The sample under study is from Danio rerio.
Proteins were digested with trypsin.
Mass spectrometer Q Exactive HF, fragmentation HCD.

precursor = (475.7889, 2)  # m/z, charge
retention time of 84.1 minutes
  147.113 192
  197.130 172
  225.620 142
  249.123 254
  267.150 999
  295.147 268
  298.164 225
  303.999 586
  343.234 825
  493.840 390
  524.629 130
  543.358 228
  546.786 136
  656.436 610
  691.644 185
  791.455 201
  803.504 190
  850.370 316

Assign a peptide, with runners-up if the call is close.
FFLTVPVK
Certainty: 99%

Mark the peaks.
267.150  a2
343.234  y3
656.436  y6
295.147  b2
543.358  y5
147.113  y1
803.504  y7
197.130  internal-VP

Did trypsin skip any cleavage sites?
None present.

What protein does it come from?
Inactive dipeptidyl peptidase 10 isoform X2 (dpp10, A0AC58GIC8), residues 384 to 391.

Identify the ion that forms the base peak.
The peak at m/z 267.150 belongs to a2, i.e. the first 2 residues (FF), charge 1+, minus CO.